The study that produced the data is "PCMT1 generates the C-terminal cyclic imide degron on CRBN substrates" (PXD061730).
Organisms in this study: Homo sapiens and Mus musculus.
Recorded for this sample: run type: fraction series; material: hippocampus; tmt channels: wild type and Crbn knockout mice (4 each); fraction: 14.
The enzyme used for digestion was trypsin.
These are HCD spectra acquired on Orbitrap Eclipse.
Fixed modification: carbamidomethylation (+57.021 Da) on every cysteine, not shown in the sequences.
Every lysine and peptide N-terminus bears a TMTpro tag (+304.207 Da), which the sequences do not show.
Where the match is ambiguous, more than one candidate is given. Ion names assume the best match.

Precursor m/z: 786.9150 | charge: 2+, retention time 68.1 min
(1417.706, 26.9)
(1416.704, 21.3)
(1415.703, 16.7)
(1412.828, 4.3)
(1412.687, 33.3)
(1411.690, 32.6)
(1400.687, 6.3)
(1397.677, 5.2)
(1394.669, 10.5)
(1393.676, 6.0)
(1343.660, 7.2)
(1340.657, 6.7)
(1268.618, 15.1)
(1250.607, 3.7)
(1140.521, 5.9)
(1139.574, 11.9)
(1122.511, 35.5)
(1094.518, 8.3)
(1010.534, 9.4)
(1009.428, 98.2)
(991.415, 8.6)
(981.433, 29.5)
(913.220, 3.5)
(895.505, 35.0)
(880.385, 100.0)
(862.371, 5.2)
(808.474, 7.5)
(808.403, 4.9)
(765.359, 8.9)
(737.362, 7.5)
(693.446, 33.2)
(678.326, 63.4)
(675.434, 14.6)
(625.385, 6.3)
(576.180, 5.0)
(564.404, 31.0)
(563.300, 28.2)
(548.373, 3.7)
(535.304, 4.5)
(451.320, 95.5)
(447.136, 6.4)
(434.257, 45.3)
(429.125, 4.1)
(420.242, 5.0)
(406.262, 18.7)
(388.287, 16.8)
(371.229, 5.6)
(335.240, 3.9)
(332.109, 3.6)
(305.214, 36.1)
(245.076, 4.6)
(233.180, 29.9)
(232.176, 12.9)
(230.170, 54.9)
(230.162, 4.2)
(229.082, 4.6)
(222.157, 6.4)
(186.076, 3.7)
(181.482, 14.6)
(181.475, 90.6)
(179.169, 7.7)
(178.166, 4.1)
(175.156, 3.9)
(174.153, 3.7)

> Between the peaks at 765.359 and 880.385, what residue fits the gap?
The interval measures 115.026 and matches aspartate (D), residue mass 115.027.

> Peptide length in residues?
The peptide is 8 residues long.

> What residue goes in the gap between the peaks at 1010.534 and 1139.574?
The interval measures 129.040 and matches glutamate (E), residue mass 129.043.

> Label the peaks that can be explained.
245.076: internal-ED
305.214: tag ion
332.109: internal-EDS
406.262: a1
434.257: b1
447.136: internal-EDSD
451.320: y1
535.304: a2
563.300: b2
564.404: y2
675.434: y3-18
678.326: b3
693.446: y3
737.362: a4
765.359: b4
808.474: y4
862.371: b5-18
880.385: b5
895.505: y5
981.433: a6
991.415: b6-18
1009.428: b6
1010.534: y6
1094.518: a7
1122.511: b7
1139.574: y7

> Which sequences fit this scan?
{"EEDSDEIK": "99%"}